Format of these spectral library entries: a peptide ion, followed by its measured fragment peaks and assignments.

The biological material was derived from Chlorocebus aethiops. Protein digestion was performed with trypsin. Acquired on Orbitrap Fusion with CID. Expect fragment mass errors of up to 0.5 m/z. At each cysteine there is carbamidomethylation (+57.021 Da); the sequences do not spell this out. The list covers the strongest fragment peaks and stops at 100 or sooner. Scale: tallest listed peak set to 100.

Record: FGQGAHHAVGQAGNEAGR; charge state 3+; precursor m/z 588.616
261.18	5	?
269.05	7	?
273.94	4	?
274.98	8	?
275.97	9	?
276.90	10	?
290.15	20	?
291.07	24	?
292.03	9	?
302.09	7	?
303.12	12	y3
318.06	33	?
318.98	90	?
320.07	100	?
321.08	17	?
343.17	4	?
361.21	13	?
374.20	10	?
392.71	6	?
402.93	4	?
404.08	19	?
417.62	6	?
432.22	6	y4
439.20	5	?
442.18	7	?
449.00	9	?
449.96	7	?
453.49	83	b9(2+)
454.44	26	?
455.22	9	?
458.42	7	?
472.19	5	?
473.30	7	?
474.19	7	?
474.95	5	?
481.86	9	b10(2+)
483.20	12	?
484.17	6	?
489.28	6	?
490.31	6	?
497.44	5	?
499.21	7	?
508.15	7	?
509.13	8	?
514.67	11	?
515.34	11	y11(2+)
516.31	10	?
517.24	5	?
519.42	15	?
520.93	8	?
525.35	5	?
528.22	5	?
529.42	8	?
531.45	7	?
535.16	4	?
536.74	8	?
539.84	13	y17(3+)
540.86	5	?
544.34	9	?
545.62	29	?
546.37	28	y5
547.34	9	y5+i
548.49	12	?
552.28	14	?
553.33	16	?
554.23	8	?
556.34	5	?
561.86	6	?
563.00	6	?
564.73	6	?
567.08	9	?
568.15	12	?
568.97	6	?
570.30	96	?
571.27	64	?
572.40	31	?
573.55	7	?
576.90	9	?
579.51	14	?
580.46	5	?
581.54	17	b12(2+)
603.30	40	y6
604.35	12	y6+i
638.48	25	?
674.36	23	y7
675.38	11	y7+i
707.87	5	?
716.55	30	y15(2+)
717.39	9	?
731.57	8	b15(2+)
763.16	5	?
772.06	14	?
786.56	4	?
808.89	7	y17(2+)
809.92	6	?
859.44	14	y9
905.53	5	b9
906.48	9	?
907.55	6	?
962.47	6	b10
Est. probability: 0.99